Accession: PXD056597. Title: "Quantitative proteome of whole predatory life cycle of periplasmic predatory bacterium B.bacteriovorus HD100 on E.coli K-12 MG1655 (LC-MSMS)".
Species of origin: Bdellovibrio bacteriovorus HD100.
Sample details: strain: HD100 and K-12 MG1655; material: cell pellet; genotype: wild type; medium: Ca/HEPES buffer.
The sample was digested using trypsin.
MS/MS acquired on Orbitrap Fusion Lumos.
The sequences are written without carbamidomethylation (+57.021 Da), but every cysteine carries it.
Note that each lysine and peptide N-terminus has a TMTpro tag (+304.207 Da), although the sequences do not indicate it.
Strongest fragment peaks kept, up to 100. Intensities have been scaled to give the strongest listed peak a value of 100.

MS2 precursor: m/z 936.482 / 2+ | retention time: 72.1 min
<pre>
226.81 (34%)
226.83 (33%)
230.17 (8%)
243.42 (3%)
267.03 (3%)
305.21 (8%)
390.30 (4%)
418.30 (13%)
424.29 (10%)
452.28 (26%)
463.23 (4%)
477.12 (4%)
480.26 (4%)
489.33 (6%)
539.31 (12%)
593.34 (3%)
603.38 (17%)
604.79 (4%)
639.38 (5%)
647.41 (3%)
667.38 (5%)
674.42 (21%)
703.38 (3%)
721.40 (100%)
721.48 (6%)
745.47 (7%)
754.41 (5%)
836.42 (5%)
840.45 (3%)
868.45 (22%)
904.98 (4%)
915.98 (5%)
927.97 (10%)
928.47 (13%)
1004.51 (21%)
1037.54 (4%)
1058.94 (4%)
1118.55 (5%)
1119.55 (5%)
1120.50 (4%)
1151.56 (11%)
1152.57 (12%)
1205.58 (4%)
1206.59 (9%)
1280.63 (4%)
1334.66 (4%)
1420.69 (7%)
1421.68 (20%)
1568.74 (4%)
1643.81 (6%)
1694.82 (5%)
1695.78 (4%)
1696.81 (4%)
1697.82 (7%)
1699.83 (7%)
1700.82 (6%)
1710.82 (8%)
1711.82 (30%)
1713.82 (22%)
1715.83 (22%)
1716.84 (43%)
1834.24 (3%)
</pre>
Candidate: FSQSNPADGALSAFR (prob. 0.99)
Modified residues: only the fixed ones | Elemental formula: C76[13C]7H127N21[15N]2O26 | Calculated mass: 1870.9498 Da | Matched intensity: 43% | Backbone bonds with an ion: 10 of 14 | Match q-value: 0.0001 | Protein: Transport protein involved in the [Fe-S] cluster assembly (sufD, Q6MRA4) | Residues: 10-24 | Species: Bdellovibrio bacteriovorus | Order not fixed by the main ion series: P6-A7, G9-A10, S12-F14
Labelled peaks: 480.26: y4; 593.34: y5; 721.40: y7; 836.42: y8; 1004.51: y10; 1118.55: y11; 1205.58: y12; 1420.69: y14; 452.28: b1; 539.31: b2; 667.38: b3; 754.41: b4; 868.45: b5; 1151.56: b8; 1697.82: b14; 463.23: y4-NH3; 703.38: y7-H2O; 424.29: a1; 639.38: a3; 840.45: a5; 927.97: precursor-NH3^2+; 305.21: intact tag; 1119.55: y11 13C; 1152.57: b8 13C